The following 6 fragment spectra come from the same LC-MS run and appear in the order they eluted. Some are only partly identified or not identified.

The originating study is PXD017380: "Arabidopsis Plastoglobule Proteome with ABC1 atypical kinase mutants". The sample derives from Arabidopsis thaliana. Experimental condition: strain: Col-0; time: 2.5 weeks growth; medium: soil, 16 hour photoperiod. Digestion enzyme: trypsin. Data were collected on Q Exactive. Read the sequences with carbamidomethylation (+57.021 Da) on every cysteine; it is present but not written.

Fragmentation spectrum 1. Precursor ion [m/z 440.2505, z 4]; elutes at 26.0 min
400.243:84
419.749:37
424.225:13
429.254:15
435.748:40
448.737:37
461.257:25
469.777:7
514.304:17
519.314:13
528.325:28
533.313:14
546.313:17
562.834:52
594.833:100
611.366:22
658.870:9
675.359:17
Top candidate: QAIEKPGLFVM(ox)KPQR [90%]
Marked peaks: 528.325 is y4+ | 675.359 is y5+ | 461.257 is y7++ | 546.313 is y9++ | 594.833 is y10++ | 658.870 is y11++ | 611.366 is y5-CH4SO+ | 429.254 is y7-CH4SO++ | 514.304 is y9-CH4SO++ | 562.834 is y10-CH4SO++ | 424.225 is b4-H2O+ | 533.313 is b10-H2O++ | 435.748 is parent-H2O++++

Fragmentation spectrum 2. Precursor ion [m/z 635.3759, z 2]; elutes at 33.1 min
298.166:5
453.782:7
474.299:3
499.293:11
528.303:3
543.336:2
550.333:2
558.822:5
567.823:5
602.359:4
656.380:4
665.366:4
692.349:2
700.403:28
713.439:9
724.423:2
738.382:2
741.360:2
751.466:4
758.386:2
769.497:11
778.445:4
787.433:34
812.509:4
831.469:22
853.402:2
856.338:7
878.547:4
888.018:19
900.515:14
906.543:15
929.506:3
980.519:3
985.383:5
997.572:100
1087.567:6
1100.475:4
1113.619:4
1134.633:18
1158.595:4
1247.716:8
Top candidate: RVNLSLAAAQAR [55%] / something else [45%]
Marked peaks: 700.403 is y7+ | 787.433 is y8+ | 900.515 is y9+ | 1113.619 is y11+

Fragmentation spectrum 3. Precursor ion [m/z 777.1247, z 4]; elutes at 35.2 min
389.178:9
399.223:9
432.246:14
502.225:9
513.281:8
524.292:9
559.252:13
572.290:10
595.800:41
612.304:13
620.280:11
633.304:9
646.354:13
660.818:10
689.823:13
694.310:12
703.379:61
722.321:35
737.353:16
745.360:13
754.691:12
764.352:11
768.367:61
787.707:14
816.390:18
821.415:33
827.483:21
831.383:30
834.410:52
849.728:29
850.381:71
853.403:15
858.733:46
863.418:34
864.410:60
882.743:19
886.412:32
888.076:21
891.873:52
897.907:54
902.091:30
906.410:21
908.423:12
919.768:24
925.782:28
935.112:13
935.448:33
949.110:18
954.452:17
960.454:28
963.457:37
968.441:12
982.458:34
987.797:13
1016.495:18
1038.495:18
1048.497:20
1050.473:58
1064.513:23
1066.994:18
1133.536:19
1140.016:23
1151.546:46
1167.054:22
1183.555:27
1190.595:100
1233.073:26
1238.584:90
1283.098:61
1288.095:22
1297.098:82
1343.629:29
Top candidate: unidentified

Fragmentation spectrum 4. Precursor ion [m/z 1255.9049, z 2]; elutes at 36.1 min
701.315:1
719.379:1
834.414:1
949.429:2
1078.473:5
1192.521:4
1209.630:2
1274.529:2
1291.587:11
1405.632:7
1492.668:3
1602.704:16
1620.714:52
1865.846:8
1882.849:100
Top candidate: no confident match

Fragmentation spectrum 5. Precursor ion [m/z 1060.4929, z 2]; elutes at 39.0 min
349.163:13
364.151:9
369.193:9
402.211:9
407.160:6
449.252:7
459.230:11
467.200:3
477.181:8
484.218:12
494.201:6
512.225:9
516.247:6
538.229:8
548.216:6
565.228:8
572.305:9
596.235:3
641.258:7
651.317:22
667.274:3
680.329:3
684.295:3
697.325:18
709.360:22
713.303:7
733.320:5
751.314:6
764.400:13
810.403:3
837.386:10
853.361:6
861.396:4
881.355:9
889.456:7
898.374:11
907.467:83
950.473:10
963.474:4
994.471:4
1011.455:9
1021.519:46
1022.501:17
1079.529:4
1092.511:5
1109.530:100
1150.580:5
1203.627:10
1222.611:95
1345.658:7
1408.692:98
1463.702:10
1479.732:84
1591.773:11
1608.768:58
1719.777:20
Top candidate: unknown

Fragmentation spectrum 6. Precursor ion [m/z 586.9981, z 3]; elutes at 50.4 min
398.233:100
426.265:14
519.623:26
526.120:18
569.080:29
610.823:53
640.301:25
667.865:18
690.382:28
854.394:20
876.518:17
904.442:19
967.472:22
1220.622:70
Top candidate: VVLQVLFFEQMHLR [35%] / something else [65%]
Marked peaks: 1220.622 is y9+ | 610.823 is y9++